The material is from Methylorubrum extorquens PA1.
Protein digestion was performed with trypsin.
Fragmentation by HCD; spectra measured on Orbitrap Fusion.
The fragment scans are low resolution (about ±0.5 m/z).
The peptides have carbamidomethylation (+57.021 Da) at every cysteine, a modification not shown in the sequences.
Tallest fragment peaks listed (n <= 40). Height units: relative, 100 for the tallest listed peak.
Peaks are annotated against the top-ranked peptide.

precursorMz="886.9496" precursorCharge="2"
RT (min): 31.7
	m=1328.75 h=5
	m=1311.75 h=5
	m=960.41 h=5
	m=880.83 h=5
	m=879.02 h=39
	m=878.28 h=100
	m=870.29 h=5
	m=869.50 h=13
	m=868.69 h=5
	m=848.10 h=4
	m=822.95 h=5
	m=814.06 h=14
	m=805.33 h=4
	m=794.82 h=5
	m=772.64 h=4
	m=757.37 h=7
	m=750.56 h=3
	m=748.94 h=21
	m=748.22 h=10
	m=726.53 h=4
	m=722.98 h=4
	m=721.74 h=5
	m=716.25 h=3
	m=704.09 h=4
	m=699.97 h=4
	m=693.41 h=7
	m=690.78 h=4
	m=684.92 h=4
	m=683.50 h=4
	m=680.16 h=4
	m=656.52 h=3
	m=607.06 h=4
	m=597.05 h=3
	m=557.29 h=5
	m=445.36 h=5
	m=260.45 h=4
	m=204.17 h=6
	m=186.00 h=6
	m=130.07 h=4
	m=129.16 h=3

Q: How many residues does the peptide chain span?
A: It has 15 residues.

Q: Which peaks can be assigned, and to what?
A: y2 (260.45) | y8 (960.41) | y14^2+ (822.95) | b2 (186.00) | b11 (1328.75) | y1-18 (129.16) | y1-17 (130.07) | y5-17 (557.29) | b6-17 (683.50) | b14^2+ or y14-18^2+ (814.06) | parent-18^2+ (878.28)

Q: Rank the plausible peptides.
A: QGFETHLRETEGQIK [high, 99%]

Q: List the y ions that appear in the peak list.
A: y2, y8 and y14.